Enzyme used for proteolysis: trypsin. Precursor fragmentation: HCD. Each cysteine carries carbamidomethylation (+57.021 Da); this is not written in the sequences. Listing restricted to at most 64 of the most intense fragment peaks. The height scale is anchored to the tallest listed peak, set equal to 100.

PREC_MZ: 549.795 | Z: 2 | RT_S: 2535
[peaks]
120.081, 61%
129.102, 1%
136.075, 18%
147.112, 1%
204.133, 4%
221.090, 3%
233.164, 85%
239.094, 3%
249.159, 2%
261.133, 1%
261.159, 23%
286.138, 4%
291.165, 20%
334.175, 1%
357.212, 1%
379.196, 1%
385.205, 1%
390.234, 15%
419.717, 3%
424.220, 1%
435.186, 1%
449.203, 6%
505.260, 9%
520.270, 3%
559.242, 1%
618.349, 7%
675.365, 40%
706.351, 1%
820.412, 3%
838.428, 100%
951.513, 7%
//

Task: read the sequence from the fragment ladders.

A precursor at m/z 549.795 with charge 2+ means a neutral mass of 1097.575 Da.

Stepping through the y ions from the C-terminus, beginning from water plus a proton (19.018):
y1 147.112: +128.094 = K
y2 204.133: +57.021 = G
y3 291.165: +87.032 = S
y4 390.234: +99.069 = V
y5 505.260: +115.026 = D
y6 618.349: +113.089 = L/I
y7 675.365: +57.016 = G
y8 838.428: +163.063 = Y
y9 951.513: +113.085 = L/I
From the end of the y ladder to the whole peptide (MH+): 147.07 = F

With a proton (1.007) as the starting point, the b ladder from the N-terminus reads:
b2 261.159: +260.152 = a gap that may be F + L/I (this step gives no order)
b3 424.220: +163.061 = Y

Match = FLYGLDVSGK, mass (calc.) = 1097.576 Da. The masses do not tell L from I, so that choice is not read from the ladders.

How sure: 99%
Ion assignments: 147.11 is y1 | 204.13 is y2 | 291.17 is y3 | 390.23 is y4 | 505.26 is y5 | 618.35 is y6 | 675.37 is y7 | 838.43 is y8 | 419.72 is y8++ | 951.51 is y9 | 261.16 is b2 | 424.22 is b3 | 129.10 is y1-H2O | 820.41 is y8-H2O | 233.16 is a2 | 221.09 is int. YG | 286.14 is int. GLD | 334.18 is int. LYG | 385.21 is int. GLDV | 449.20 is int. YGLD | 120.08 is immonium F | 136.08 is immonium Y